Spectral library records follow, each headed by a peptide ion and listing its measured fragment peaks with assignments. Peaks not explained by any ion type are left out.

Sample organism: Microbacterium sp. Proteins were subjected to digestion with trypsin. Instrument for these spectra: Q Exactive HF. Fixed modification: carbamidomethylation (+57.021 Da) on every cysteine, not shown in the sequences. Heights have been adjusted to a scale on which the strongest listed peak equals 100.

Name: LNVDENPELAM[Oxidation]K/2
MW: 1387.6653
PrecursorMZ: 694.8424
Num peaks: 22
129.10 4 y1-H2O
130.09 3 y1-NH3
147.11 4 y1
186.12 12 int NV-CO
200.14 11 a2
211.11 12 b2-NH3
214.12 11 int NV
228.13 100 b2
294.15 14 y2
340.19 4 int PEL
365.19 14 y3
458.19 5 int NVDE
478.27 5 y4
640.37 14 y6-CH4SO
704.37 32 y6
754.41 5 y7-CH4SO
818.41 10 y7
883.45 4 y8-CH4SO
947.45 4 y8
998.48 15 y9-CH4SO
1097.55 11 y10-CH4SO
1161.55 14 y10
Posterior probability: 99%

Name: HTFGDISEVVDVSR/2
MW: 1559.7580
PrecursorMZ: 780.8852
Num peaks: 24
110.07 100 immonium H
120.08 6 immonium F
175.12 11 y1
211.12 10 a2
221.10 5 b2-H2O
239.11 62 b2
262.15 4 y2
361.22 25 y3
386.18 2 b3
476.24 4 y4
540.22 5 b5-H2O
558.23 6 b5
575.31 3 y5
674.38 6 y6
771.88 5 precursor-H2O²⁺
803.43 4 y7
890.46 17 y8
1003.54 19 y9
1118.56 6 y10
1175.59 23 y11
1200.56 3 b11
1322.66 62 y12
1405.69 3 y13-H2O
1423.71 27 y13
Posterior probability: 99%